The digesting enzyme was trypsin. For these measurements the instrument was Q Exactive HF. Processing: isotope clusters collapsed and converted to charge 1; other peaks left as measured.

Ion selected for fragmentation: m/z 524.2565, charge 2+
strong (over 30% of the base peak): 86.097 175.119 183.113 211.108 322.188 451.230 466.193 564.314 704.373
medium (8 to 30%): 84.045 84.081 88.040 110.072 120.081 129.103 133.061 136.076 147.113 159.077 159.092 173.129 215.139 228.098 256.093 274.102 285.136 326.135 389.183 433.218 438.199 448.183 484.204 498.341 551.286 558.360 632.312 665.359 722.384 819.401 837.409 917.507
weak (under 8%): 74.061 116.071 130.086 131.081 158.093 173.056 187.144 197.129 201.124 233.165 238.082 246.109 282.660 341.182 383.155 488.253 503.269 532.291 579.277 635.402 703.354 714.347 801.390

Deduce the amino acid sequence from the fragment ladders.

Precursor neutral mass is 1046.498 Da (m/z 524.2565, charge state 2+).

For the y series, read from the C-terminus and start from water plus a proton (19.018):
y1 175.119: +156.101 = R
y2 322.188: +147.069 = F
y3 451.230: +129.042 = E
y4 564.314: +113.084 = L/I
y5 665.359: +101.045 = T
y6 722.384: +57.025 = G
y7 837.409: +115.025 = D
Remainder from the last y ion to MH+: 210.10 = residues not identified by this step

From the N-terminus, the b series, with one proton (1.007) as its origin:
b ion 211.108: +210.101 = residues not identified by this step
b ion 326.135: +115.027 = D
b ion 383.155: +57.020 = G
b ion 484.204: +101.049 = T

So far the sequence reads <210.101>DGTLEFR, with masses in place of the unread parts. Any L could be I.

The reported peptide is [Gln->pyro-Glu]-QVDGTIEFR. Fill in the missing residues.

- [Gln->pyro-Glu]-QV: calculated 210.100, observed 210.101
Its calculated mass is 1046.503 Da, and the precursor gives 1046.498.

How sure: 99%
Ions assigned: 74.06 (Imm-T); 84.05 (a1); 86.10 (Imm-L/I); 88.04 (Imm-D); 120.08 (Imm-F); 131.08 (internal GT-CO); 158.09 (y1-NH3); 159.08 (internal GT); 173.06 (internal DG); 175.12 (y1); 183.11 (a2); 187.14 (internal TI-CO); 197.13 (internal TI-H2O); 211.11 (b2); 215.14 (internal TI); 256.09 (internal DGT-H2O); 274.10 (internal DGT); 282.66 (y4++); 322.19 (y2); 326.14 (b3); 383.16 (b4); 433.22 (y3-H2O); 451.23 (y3); 466.19 (b5-H2O); 484.20 (b5); 564.31 (y4); 579.28 (b6-H2O); 665.36 (y5); 704.37 (y6-H2O); 722.38 (y6); 819.40 (y7-H2O); 837.41 (y7)